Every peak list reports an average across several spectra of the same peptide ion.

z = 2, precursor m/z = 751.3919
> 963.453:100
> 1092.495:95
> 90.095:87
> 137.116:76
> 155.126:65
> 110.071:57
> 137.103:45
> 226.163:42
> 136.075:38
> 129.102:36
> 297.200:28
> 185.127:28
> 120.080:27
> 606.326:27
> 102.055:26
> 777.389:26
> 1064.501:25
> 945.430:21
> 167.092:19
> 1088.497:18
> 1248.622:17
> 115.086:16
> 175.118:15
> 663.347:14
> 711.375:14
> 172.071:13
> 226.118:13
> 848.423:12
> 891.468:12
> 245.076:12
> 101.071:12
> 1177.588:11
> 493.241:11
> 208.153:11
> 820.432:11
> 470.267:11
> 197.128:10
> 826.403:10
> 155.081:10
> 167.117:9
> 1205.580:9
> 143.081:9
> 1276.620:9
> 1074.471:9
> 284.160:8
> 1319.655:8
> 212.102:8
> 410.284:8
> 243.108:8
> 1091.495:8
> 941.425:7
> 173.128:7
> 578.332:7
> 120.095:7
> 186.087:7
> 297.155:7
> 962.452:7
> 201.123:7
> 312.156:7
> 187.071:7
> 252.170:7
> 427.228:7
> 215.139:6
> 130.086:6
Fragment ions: {"y1+": 155.126, "y2+": 226.163, "y3+": 297.200, "y4+": 410.284, "b3+": 493.241, "b4+": 606.326, "b5+": 663.347, "b6+": 777.389, "b7+": 848.423, "b8+": 963.453, "b9+": 1092.495, "b10+": 1205.580, "b11+": 1276.620, "y1-H2O+": 137.116, "y2-H2O+": 208.153, "a4+": 578.332, "a7+": 820.432, "a9+": 1064.501, "a10+": 1177.588, "a11+": 1248.622, "internal-GNA": 243.108, "imm. E": 102.055, "imm. Y": 136.075}
Best candidate: R(+10.01)YYLGNADEIAAK(+8.01)
ID confidence: 99%
Modified residues: a heavy SILAC label on R1 and a heavy SILAC label on K13 | Elemental formula: C54[13C]12H102N12[15N]6O21 | Calculated monoisotopic mass: 1500.7692 Da | Intensity explained: 52% | Cleavages seen: 10 of 12 | Source protein: 2,3-bisphosphoglycerate-dependent phosphoglycerate mutase (gpmA, P62707) | Residues: 227-239 | Protein's organism: Escherichia coli | Order not fixed by the main ion series: R1-Y3

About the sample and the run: The analysed material came from Escherichia coli. MS/MS fragmentation: HCD.